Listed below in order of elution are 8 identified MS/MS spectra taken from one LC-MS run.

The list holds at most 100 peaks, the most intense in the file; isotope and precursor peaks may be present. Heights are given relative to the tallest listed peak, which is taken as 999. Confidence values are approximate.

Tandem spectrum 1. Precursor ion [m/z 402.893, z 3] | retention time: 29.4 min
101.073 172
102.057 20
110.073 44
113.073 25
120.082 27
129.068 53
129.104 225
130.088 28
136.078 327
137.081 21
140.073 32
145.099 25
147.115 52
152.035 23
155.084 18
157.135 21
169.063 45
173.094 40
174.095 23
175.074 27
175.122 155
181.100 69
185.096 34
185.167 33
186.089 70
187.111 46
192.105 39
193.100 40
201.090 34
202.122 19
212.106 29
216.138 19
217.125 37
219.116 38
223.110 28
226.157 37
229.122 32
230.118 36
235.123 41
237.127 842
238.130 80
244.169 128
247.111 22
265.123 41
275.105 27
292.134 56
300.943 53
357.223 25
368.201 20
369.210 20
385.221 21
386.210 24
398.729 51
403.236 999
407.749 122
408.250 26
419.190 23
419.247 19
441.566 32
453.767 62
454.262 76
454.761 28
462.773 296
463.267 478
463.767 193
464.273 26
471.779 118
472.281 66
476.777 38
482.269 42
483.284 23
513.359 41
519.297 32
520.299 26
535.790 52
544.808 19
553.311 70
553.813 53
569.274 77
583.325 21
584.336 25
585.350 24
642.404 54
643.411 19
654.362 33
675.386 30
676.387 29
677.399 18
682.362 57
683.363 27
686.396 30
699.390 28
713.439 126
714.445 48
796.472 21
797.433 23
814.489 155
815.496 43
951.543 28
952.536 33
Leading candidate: TYQTAERLPK (prob. 0.99)
Formula: C53H87N15O17
Matched intensity: 57%
Peaks accounted for: 101.073 [Imm-Q] | 102.057 [Imm-E] | 129.104 [y1-18] | 130.088 [y1-17] | 136.078 [Imm-Y] | 137.081 [Imm-Y 13C] | 145.099 [int TA-28] | 147.115 [y1] | 155.084 [int TA-18] | 173.094 [int TA] | 201.090 [int AE] | 202.122 [int QT-28] | 212.106 [int QT-18] | 226.157 [y2-18] | 230.118 [int QT] | 237.127 [a2] | 238.130 [a2 13C] | 244.169 [y2] | 247.111 [b2-18] | 265.123 [b2] | 292.134 [int YQ] | 357.223 [y6^2+] | 369.210 [y9^3+] | 407.749 [y7^2+] | 408.250 [y7^2+ 13C] | 462.773 [y8-18^2+] | 463.267 [y8-17^2+] | 463.767 [y8-17^2+ 13C] | 471.779 [y8^2+] | 472.281 [y8^2+ 13C] | 513.359 [y4] | 553.311 [y9^2+] | 553.813 [y9^2+ 13C] | 642.404 [y5] | 643.411 [y5 13C] | 713.439 [y6] | 714.445 [y6 13C] | 796.472 [y7-18] | 814.489 [y7] | 815.496 [y7 13C]

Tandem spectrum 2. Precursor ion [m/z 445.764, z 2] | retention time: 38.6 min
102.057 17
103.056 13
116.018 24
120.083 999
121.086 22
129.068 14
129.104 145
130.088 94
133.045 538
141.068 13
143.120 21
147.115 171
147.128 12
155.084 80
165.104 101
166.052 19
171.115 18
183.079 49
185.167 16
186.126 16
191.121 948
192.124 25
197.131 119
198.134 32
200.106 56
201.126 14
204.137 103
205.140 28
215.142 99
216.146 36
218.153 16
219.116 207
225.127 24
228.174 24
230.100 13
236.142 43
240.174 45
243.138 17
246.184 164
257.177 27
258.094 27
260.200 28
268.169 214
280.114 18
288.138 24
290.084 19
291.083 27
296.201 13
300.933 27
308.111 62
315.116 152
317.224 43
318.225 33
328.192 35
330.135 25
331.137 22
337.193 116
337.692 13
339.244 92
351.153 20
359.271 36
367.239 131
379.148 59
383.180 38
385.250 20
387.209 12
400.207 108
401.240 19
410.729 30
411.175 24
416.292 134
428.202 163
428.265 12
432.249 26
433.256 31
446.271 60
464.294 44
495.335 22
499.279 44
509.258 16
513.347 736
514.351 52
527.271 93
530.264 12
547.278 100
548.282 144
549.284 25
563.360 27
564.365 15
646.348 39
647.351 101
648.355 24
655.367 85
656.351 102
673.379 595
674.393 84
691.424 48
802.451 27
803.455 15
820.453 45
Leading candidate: AQQVGFLK (prob. 0.98)
Formula: C41H67N11O11
Matched intensity: 21%
Peaks accounted for: 120.083 [Imm-F] | 121.086 [Imm-F 13C] | 129.104 [y1-18] | 130.088 [y1-17] | 147.115 [y1] | 183.079 [b2-17] | 200.106 [b2] | 260.200 [y2] | 464.294 [y4] | 563.360 [y5] | 564.365 [y5 13C] | 674.393 [y6-17] | 691.424 [y6] | 802.451 [y7-17] | 803.455 [y7-17 13C]

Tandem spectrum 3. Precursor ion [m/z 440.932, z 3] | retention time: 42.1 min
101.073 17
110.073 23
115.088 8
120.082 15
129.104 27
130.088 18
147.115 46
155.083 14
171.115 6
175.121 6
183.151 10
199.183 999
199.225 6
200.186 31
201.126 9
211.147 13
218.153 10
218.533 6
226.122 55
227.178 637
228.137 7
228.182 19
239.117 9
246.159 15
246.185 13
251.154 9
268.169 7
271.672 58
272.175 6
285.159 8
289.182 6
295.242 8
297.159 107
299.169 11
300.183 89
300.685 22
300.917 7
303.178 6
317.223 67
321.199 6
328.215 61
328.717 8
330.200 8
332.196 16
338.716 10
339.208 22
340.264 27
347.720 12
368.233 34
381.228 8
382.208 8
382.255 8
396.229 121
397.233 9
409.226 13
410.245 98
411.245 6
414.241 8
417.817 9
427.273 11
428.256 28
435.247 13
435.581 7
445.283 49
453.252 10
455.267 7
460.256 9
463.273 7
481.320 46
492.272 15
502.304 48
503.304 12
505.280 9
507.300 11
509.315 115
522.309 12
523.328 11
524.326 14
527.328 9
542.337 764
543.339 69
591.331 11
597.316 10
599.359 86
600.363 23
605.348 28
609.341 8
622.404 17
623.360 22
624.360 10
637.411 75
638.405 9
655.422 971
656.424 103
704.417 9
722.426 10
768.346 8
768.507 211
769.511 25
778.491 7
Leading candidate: LGTHLTVPGINAK (prob. 0.90)
Formula: C59H101N17O17
Matched intensity: 13%
Peaks accounted for: 110.073 [Imm-H] | 129.104 [y1-18] | 130.088 [y1-17] | 147.115 [y1] | 171.115 [b2] | 201.126 [y2-17] | 218.153 [y2] | 300.183 [y6^2+] | 300.685 [y6^2+ 13C] | 303.178 [b6-18^2+] | 332.196 [y3] | 381.228 [a4] | 409.226 [b4] | 410.245 [b8^2+] | 427.273 [y4-18] | 428.256 [y4-17] | 445.283 [y4] | 502.304 [y5] | 503.304 [y5 13C] | 522.309 [b5] | 599.359 [y6] | 600.363 [y6 13C] | 605.348 [b6-18] | 623.360 [b6] | 624.360 [b6 13C] | 704.417 [b7-18] | 722.426 [b7]
Another precursor seems to contribute: IILPQAVK/2 at m/z 441.30, with 227.178 [b2] | 246.185 [y2] | 317.223 [y3] | 340.264 [b3] | 542.337 [y5] | 655.422 [y6] | 768.507 [y7]

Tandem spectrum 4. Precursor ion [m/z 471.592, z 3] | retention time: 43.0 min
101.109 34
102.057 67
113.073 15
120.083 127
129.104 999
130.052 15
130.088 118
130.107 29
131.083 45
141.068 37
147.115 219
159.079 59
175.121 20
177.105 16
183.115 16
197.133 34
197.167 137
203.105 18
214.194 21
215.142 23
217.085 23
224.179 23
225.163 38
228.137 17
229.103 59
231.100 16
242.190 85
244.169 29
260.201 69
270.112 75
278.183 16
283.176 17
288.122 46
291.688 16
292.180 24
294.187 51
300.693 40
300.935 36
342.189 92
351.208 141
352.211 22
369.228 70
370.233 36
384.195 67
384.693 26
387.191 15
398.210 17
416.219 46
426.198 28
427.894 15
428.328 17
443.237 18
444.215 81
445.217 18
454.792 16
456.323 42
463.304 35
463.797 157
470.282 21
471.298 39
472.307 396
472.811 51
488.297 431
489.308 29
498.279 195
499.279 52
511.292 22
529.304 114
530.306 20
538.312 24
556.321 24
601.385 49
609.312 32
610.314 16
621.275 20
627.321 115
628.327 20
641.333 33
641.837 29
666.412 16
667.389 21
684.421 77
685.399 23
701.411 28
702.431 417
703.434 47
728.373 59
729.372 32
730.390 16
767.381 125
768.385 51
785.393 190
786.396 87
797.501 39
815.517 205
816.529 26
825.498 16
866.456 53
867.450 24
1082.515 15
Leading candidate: IKASEVGTEFGFK (prob. 0.99)
Formula: C65H101N15O20
Matched intensity: 51%
Peaks accounted for: 101.109 [Imm-K] | 102.057 [Imm-E] | 120.083 [Imm-F] | 129.104 [y1-18] | 130.088 [y1-17] | 130.107 [y1-18 13C] | 147.115 [y1] | 214.194 [a2] | 224.179 [b2-18] | 225.163 [b2-17] | 242.190 [b2] | 270.112 [int ASE-18] | 288.122 [int ASE] | 294.187 [y2] | 351.208 [y3] | 352.211 [y3 13C] | 384.195 [y7-18^2+] | 384.693 [y7-18^2+ 13C] | 387.191 [int ASEV] | 416.219 [int KASE] | 498.279 [y4] | 499.279 [y4 13C] | 511.292 [b5-18] | 529.304 [b5] | 530.306 [b5 13C] | 609.312 [y5-18] | 610.314 [y5-18 13C] | 627.321 [y5] | 628.327 [y5 13C] | 641.333 [y12-18^2+] | 641.837 [y12-18^2+ 13C] | 667.389 [b7-18] | 685.399 [b7] | 728.373 [y6] | 729.372 [y6 13C] | 767.381 [y7-18] | 768.385 [y7-18 13C] | 785.393 [y7] | 786.396 [y7 13C] | 866.456 [y8-18]
Another precursor seems to contribute: KITIPMIK/2 at m/z 472.31, with 260.201 [y2] | 456.323 [b4] | 488.297 [y4] | 601.385 [y5] | 684.421 [b6] | 702.431 [y6] | 797.501 [b7] | 815.517 [y7]

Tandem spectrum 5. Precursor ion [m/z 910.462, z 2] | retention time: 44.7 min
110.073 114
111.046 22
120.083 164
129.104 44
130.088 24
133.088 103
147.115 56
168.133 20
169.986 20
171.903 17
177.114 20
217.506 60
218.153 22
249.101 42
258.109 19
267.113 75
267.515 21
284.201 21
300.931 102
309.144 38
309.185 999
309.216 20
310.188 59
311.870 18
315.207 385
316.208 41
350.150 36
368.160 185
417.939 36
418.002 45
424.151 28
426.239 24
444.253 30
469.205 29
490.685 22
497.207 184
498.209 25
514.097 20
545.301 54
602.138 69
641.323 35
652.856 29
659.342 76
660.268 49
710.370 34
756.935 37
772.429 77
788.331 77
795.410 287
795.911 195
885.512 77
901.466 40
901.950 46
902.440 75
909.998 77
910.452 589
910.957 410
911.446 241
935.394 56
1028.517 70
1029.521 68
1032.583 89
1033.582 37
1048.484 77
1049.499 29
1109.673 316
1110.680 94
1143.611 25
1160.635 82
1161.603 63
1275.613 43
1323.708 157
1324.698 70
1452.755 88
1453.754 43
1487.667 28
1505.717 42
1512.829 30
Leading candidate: TEHEYQFLLNTEPAK (prob. 0.99)
Formula: C82H122N20O27
Matched intensity: 57%
Peaks accounted for: 110.073 [Imm-H] | 120.083 [Imm-F] | 129.104 [y1-18] | 130.088 [y1-17] | 147.115 [y1] | 218.153 [y2] | 249.101 [int EH-18] | 267.113 [int EH] | 315.207 [y3] | 316.208 [y3 13C] | 350.150 [b3-18] | 368.160 [b3] | 426.239 [y4-18] | 444.253 [y4] | 497.207 [b4] | 498.209 [b4 13C] | 545.301 [y5] | 659.342 [y6] | 660.268 [b5] | 772.429 [y7] | 788.331 [b6] | 795.410 [y13^2+] | 795.911 [y13^2+ 13C] | 885.512 [y8] | 901.950 [parent-17^2+] | 910.452 [parent^2+] | 910.957 [parent^2+ 13C] | 935.394 [b7] | 1032.583 [y9] | 1033.582 [y9 13C] | 1048.484 [b8] | 1143.611 [y10-17] | 1160.635 [y10] | 1275.613 [b10] | 1323.708 [y11] | 1452.755 [y12] | 1453.754 [y12 13C] | 1505.717 [b12]

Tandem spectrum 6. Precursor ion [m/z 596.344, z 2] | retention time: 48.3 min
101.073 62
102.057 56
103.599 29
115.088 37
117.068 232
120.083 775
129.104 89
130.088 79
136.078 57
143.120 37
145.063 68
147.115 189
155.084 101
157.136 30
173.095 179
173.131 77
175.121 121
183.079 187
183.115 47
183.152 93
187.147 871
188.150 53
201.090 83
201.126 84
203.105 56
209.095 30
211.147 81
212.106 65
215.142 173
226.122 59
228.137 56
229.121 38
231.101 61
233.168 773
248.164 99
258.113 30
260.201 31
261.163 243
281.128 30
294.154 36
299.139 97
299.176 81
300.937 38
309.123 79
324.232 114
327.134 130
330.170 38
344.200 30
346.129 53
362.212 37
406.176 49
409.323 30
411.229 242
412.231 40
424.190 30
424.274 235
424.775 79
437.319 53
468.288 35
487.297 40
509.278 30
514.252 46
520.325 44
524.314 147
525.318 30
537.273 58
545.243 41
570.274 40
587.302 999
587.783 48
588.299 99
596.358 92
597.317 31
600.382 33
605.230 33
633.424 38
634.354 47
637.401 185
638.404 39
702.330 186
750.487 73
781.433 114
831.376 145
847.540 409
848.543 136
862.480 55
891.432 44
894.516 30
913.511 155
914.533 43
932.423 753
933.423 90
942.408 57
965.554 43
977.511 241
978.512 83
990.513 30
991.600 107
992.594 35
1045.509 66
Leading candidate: EAGSPLLIYTK (prob. 0.99)
Formula: C55H90N12O17
Matched intensity: 27%
Peaks accounted for: 102.057 [a1] | 129.104 [y1-18] | 130.088 [y1-17] | 136.078 [Imm-Y] | 147.115 [y1] | 173.095 [a2] | 183.079 [b2-18] | 201.090 [b2] | 248.164 [y2] | 258.113 [b3] | 324.232 [int PLL] | 327.134 [b4-18] | 411.229 [y3] | 412.231 [y3 13C] | 424.190 [b5-18] | 424.274 [y7^2+] | 424.775 [y7^2+ 13C] | 437.319 [int PLLI] | 487.297 [y9-18^2+] | 524.314 [y4] | 525.318 [y4 13C] | 537.273 [b6-18] | 600.382 [int PLLIY] | 637.401 [y5] | 638.404 [y5 13C] | 750.487 [y6] | 847.540 [y7] | 848.543 [y7 13C] | 991.600 [y9]
Another precursor seems to contribute: FLTEDPWER/2 at m/z 596.79, with 175.121 [y1] | 261.163 [b2] | 362.212 [b3] | 587.302 [y4] | 702.330 [y5] | 831.376 [y6] | 932.423 [y7] | 1045.509 [y8]

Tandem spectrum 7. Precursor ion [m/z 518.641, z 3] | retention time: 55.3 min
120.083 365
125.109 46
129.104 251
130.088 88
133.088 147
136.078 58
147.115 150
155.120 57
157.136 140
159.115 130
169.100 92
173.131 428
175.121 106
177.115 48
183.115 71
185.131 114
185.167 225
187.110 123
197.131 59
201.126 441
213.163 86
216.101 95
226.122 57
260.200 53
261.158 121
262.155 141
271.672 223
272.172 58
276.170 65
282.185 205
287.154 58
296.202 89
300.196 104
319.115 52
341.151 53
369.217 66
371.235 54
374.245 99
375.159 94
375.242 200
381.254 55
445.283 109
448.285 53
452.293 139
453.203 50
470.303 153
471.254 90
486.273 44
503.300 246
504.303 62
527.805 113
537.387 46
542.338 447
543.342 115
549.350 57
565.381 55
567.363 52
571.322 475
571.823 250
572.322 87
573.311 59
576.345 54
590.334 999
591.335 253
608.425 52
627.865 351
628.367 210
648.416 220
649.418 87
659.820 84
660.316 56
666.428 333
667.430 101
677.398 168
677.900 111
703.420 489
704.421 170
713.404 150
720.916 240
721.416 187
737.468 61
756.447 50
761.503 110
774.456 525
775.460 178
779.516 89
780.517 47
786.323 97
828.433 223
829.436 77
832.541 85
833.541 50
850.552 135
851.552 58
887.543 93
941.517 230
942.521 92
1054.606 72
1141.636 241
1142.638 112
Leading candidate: ELEVPVIALSQLSR (prob. 0.98)
Formula: C69H120N18O22
Matched intensity: 29%
Peaks accounted for: 175.121 [y1] | 262.155 [y2] | 287.154 [y5-17^2+] | 296.202 [int VPV] | 375.242 [y3] | 381.254 [int PVIA] | 471.254 [b4] | 486.273 [y4-17] | 503.300 [y4] | 504.303 [y4 13C] | 542.338 [y10^2+] | 573.311 [y5-17] | 590.334 [y5] | 591.335 [y5 13C] | 703.420 [y6] | 704.421 [y6 13C] | 756.447 [y7-18] | 774.456 [y7] | 775.460 [y7 13C] | 887.543 [y8]

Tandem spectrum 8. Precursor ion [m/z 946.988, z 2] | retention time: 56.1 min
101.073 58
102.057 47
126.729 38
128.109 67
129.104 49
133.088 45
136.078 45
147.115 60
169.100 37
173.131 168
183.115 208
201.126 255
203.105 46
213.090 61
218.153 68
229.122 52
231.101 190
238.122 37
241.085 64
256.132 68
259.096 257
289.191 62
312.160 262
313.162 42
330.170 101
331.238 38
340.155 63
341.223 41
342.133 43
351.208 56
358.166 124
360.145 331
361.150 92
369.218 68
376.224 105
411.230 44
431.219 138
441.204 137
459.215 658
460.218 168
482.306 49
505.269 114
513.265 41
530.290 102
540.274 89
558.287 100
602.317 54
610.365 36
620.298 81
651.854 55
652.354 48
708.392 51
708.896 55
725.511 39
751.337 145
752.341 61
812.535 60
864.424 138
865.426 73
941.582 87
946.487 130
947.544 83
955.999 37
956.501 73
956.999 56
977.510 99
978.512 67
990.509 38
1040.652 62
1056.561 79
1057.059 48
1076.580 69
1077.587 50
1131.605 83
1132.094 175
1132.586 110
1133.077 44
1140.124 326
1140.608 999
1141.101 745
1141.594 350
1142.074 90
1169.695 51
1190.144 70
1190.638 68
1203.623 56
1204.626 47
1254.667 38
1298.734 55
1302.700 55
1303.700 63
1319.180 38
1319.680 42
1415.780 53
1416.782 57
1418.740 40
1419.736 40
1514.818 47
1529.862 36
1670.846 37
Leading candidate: YSQSEEEVESPLALALK (prob. 0.90)
Formula: C83H133N19O31
Matched intensity: 6%
Peaks accounted for: 101.073 [Imm-Q] | 102.057 [Imm-E] | 129.104 [y1-18] | 136.078 [Imm-Y] | 147.115 [y1] | 331.238 [y3] | 812.535 [y8] | 941.582 [y9] | 1040.652 [y10] | 1169.695 [y11] | 1298.734 [y12] | 1514.818 [y14]
Another precursor seems to contribute: VTEEVPASILQNHENVVIIMDESAAK/3 at m/z 946.16, with 201.126 [b2] | 218.153 [y2] | 289.191 [y3] | 330.170 [b3] | 376.224 [y4] | 459.215 [b4] | 505.269 [y5] | 558.287 [b5] | 620.298 [y6] | 751.337 [y7] | 864.424 [y8] | 977.510 [y9] | 1076.580 [y10] | 1418.740 [b13]

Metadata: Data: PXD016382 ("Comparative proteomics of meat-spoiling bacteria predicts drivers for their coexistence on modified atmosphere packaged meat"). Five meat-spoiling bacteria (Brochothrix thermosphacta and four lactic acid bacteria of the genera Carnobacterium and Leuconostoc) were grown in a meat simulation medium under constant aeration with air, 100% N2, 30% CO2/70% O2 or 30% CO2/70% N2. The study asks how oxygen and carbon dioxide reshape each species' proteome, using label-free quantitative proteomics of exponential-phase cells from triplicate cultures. Sample details: material: bacterial cells; medium: meat simulation medium; time: exponential growth phase. Enzymatic digestion was performed using trypsin. The peptide ions were fragmented by HCD; the mass spectrometer was Q Exactive HF-X.